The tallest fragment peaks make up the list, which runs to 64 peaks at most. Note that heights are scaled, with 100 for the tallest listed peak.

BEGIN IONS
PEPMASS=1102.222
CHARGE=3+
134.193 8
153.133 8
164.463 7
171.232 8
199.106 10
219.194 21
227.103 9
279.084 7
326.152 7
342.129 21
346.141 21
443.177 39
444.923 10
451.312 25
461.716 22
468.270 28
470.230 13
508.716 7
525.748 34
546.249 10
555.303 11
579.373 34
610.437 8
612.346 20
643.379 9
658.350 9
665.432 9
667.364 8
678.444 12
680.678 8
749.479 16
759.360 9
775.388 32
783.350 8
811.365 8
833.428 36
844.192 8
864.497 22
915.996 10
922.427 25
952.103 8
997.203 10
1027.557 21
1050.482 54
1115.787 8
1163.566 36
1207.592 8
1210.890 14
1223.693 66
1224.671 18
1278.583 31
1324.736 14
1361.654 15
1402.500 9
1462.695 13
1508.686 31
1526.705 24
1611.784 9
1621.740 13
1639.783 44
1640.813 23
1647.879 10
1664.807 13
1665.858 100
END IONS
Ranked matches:
* (+304.21)-YSGYM(+15.99)QIDFTIPEDTPVYDAVQK(+304.21) (confidence 99%)
Modifications: an iTRAQ 8-plex tag on the N-terminus, oxidation on M5 and an iTRAQ 8-plex tag on K23
Calculated mass: 3303.6471 Da
Explained intensity: 66%
Cleavages seen: 17 of 22
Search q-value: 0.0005
Protein: Uncharacterized protein (PTTT1_LOCUS24177, A0A8J9TMJ5)
Neutral mass: 3303.644 Da
Residues the ladder does not order: G3-Y4, F9-T10, P12-D14, P16-V17
Assigned peaks:
- 199.106: internal TP
- 227.103: internal PE
- 342.129: internal PED
- 443.177: internal PEDT
- 451.312: y1
- 468.270: b1
- 546.249: internal PVYDA
- 555.303: b2
- 579.373: y2
- 612.346: y8^2
- 678.444: y3
- 749.479: y4
- 775.388: b4
- 833.428: y12^2
- 864.497: y5
- 922.427: b5
- 1027.557: y6
- 1050.482: b6
- 1163.566: b7
- 1223.693: y8
- 1278.583: b8
- 1324.736: y9
- 1361.654: b9-CH4SO
- 1508.686: b10-H2O
- 1526.705: b10
- 1611.784: a11
- 1639.783: b11
- 1665.858: y12

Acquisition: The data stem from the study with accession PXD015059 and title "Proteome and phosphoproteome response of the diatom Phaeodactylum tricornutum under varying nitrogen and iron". Derived from Phaeodactylum tricornutum. The diatom Phaeodactylum tricornutum was grown under varying iron levels over a diel cycle, or under short-term nitrogen changes with different nitrogen sources. The proteome and phosphoproteome were profiled with iTRAQ labelling to find phosphorylation changes tied to nutrient status. Sample details: material: cells. Cleavage enzyme: trypsin. For these measurements the instrument was LTQ Orbitrap Velos.